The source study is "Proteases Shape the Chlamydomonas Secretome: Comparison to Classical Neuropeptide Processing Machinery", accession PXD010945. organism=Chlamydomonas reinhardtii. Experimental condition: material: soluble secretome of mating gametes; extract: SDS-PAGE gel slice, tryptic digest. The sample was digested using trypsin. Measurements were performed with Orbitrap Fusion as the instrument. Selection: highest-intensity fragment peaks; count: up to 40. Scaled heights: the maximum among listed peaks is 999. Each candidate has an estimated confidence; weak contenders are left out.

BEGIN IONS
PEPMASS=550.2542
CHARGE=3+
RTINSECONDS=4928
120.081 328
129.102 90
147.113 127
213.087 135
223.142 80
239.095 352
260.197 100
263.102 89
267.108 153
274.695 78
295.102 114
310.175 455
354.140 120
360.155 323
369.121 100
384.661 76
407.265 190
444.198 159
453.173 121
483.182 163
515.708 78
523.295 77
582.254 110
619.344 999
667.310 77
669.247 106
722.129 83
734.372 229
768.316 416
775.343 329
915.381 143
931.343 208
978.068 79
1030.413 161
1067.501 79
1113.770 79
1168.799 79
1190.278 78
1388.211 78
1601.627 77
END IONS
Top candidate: VSEHEADFDPDFLK
Confidence: almost certain
Other possibilities: nothing close
Formula: C74H105N17O26 | Calculated monoisotopic mass: 1647.7417 Da | Precursor mass error: -0.5 ppm | Share of listed intensity explained: 74% | Backbone bonds with an ion: 9 of 13 | Source protein: Uncharacterized protein (CHLRE_12g512550v5, A0A2K3D2I0) | Position in protein: 29-42 | Protein's organism: Chlamydomonas reinhardtii | Neutral mass: 1647.741 Da | Residues whose order the peaks leave open: S2-E3, H4-E5, A6-D7, P10-D11
What each peak is: immonium F at 120.08 | y1-H2O+ at 129.10 | y1+ at 147.11 | int(DP) at 213.09 | y2+ at 260.20 | int(DF) at 263.10 | int(EH) at 267.11 | y5++ at 310.18 | int(SEH) at 354.14 | int(FDP) at 360.16 | b7++ at 384.66 | y3+ at 407.27 | int(HEAD) at 453.17 | int(SEHE) at 483.18 | b9++ at 515.71 | b5+ at 582.25 | y5+ at 619.34 | y11++ at 667.31 | y6+ at 734.37 | b7+ at 768.32 | y13++ at 775.34 | b8+ at 915.38 | b9+ at 1030.41 | y9+ at 1067.50